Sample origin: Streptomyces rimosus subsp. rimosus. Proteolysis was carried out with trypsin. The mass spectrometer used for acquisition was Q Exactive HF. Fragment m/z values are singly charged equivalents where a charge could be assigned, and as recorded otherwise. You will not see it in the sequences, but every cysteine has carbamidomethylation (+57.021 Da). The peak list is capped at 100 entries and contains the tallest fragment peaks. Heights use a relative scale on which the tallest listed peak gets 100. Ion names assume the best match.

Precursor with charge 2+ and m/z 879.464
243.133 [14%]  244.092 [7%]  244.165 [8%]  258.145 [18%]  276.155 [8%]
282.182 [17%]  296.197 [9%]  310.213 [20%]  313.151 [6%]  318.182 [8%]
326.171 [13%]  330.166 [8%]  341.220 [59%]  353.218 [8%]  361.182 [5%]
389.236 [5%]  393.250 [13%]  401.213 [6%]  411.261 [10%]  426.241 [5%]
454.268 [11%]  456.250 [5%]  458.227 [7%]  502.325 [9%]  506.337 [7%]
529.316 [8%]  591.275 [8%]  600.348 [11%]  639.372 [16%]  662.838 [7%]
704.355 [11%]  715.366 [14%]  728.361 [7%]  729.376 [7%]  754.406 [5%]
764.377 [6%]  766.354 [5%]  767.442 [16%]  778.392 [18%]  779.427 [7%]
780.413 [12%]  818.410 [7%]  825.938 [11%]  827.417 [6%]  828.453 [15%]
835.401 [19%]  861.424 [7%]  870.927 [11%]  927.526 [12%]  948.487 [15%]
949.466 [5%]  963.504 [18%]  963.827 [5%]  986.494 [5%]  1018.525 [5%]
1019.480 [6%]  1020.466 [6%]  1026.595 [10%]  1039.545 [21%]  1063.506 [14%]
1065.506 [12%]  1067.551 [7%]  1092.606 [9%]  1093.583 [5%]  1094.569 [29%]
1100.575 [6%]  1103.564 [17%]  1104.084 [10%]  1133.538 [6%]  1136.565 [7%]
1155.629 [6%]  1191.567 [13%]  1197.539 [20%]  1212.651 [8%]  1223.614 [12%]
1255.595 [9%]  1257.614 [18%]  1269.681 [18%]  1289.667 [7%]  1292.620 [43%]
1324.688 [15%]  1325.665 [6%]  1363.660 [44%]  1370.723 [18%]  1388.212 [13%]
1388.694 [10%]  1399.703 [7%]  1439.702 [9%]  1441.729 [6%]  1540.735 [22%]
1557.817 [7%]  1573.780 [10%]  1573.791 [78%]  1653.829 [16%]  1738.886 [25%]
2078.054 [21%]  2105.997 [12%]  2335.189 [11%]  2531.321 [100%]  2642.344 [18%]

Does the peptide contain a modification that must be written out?
Negative.

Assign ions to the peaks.
b3 282.18 | y3 361.18 | TQDL internal 458.23 | y5 591.28 | y6 704.36 | y14-H2O(2+) 778.39 | y7 835.40 | y8 948.49 | y9 1063.51 | y10 1191.57 | y11 1292.62 | y12 1363.66 | y14 1573.79

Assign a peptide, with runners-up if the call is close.
1. ALPLATQDLMITEADR [0.90]

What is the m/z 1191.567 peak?
m/z 1191.567 is assigned as y10, that is, the last 10 residues (QDLMITEADR), charge 1+.

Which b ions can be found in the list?
b3.

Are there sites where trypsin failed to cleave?
Missed sites: 0.